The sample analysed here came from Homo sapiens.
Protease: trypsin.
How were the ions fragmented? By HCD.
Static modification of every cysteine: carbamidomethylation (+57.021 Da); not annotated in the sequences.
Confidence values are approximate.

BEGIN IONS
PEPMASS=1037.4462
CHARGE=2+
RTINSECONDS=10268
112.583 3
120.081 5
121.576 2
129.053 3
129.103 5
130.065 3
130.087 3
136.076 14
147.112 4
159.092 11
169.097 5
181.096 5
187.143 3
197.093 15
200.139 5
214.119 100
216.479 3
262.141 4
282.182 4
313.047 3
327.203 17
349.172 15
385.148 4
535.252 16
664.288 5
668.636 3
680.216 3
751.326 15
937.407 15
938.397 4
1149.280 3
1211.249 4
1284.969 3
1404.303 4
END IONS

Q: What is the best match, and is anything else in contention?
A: VNIYCSDDGIWSEWSDK
Reliability: 0.99
Lower-ranked matches: none in contention

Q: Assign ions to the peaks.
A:
214.12 → b2
327.20 → b3
535.25 → y4
349.17 → y3
937.41 → y7
197.09 → b2-NH3
751.33 → y6
136.08 → imm(Y)
159.09 → imm(W)
129.10 → y1-H2O
664.29 → y5
147.11 → y1
262.14 → y2
130.09 → y1-NH3